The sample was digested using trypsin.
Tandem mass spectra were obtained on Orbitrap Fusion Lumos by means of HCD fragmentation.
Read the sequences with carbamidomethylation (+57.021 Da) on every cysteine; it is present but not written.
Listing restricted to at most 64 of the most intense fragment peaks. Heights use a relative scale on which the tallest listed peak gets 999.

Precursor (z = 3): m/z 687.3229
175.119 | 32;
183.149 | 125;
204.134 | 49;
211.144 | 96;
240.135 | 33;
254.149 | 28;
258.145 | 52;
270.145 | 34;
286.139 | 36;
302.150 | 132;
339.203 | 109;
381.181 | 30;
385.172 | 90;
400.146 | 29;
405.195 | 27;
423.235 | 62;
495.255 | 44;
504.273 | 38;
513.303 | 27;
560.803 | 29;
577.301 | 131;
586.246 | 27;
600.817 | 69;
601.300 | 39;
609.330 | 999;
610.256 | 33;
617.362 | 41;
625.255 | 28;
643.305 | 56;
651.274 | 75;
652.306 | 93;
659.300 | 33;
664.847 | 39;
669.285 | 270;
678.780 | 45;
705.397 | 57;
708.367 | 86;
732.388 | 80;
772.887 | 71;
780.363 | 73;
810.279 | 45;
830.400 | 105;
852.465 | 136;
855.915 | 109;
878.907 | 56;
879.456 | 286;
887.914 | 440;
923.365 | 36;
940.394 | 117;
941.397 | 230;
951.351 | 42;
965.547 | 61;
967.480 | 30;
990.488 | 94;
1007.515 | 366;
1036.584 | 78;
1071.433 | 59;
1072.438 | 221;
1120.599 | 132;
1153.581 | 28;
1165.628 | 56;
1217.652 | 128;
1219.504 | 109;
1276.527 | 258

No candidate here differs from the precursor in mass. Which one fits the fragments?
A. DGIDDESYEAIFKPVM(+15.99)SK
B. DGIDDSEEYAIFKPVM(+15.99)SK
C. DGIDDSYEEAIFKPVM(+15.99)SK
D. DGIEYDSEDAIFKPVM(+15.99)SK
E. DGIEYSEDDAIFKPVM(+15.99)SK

A; DGIDDESYEAIFKPVM(+15.99)SK.

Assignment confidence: confident
Labelled peaks:
m/z 258.15: a3
m/z 286.14: b3
m/z 381.18: y3
m/z 513.30: y5-CH4SO
m/z 577.30: y5
m/z 664.85: y11^2
m/z 705.40: y6
m/z 708.37: y12^2
m/z 772.89: y13^2
m/z 830.40: y14^2
m/z 852.47: y7
m/z 855.92: y15-CH4SO^2
m/z 878.91: y15-H2O^2
m/z 887.91: y15^2
m/z 965.55: y8
m/z 1036.58: y9
m/z 1165.63: y10
Probably co-isolated: GVPLQFDINSVGK (2+), giving y2 204.13, b3 254.15, y6 617.36, y7 732.39, y8 879.46, y9 1007.52, y10 1120.60, y11 1217.65